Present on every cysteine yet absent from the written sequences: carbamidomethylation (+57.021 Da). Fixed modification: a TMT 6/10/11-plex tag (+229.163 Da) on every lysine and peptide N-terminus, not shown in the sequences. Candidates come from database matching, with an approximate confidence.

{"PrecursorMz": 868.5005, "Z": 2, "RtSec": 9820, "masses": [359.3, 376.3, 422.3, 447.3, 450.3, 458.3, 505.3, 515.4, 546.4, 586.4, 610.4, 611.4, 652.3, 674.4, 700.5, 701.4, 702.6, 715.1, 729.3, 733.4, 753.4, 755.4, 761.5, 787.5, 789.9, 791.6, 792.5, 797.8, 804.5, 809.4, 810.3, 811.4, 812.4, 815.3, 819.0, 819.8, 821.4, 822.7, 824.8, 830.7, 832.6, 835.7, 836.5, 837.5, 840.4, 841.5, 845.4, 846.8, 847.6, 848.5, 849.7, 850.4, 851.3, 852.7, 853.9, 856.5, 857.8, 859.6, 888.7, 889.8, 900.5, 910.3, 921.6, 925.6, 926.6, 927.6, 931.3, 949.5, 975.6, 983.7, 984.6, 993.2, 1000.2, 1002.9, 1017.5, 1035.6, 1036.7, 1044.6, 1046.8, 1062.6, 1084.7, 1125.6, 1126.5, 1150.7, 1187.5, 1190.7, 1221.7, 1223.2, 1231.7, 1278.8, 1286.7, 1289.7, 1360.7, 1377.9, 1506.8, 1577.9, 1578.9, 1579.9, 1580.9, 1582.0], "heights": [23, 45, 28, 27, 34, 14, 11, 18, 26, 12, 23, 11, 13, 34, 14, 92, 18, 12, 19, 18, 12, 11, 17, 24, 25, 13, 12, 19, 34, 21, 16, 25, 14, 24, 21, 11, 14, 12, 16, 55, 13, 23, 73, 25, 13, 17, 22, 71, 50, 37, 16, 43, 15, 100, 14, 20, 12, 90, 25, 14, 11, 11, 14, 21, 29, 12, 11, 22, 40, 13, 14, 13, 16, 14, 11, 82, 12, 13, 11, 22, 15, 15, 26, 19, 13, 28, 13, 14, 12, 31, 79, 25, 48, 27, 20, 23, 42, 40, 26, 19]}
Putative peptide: EVGADFTIQVAK (99%)
Chemical formula: C73[13C]8H132N16[15N]2O23
Monoisotopic mass: 1734.9922 Da
Precursor mass error: -3.3 ppm
Intensity explained: 32%
Bonds covered: 11 of 11
Measured neutral mass: 1734.986 Da
Order not fixed by the main ion series: none
Peak labels: 359.3: b1 or y1-17; 376.3: y1; 447.3: y2; 458.3: b2; 515.4: b3; 546.4: y3; 586.4: b4; 674.4: y4; 701.4: b5; 702.6: b5 13C; 787.5: y5; 859.6: parent-18^2; 888.7: y6; 889.8: y6 13C; 949.5: b7; 1035.6: y7; 1036.7: y7 13C; 1044.6: b8-18; 1062.6: b8; 1150.7: y8; 1190.7: b9; 1221.7: y9; 1278.8: y10; 1289.7: b10; 1360.7: b11; 1377.9: y11

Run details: organism=Rattus norvegicus. Protease: trypsin. Instrument: Orbitrap Fusion Lumos (fragmentation by CID). Low-resolution MS/MS; allow 0.5 m/z on fragment masses.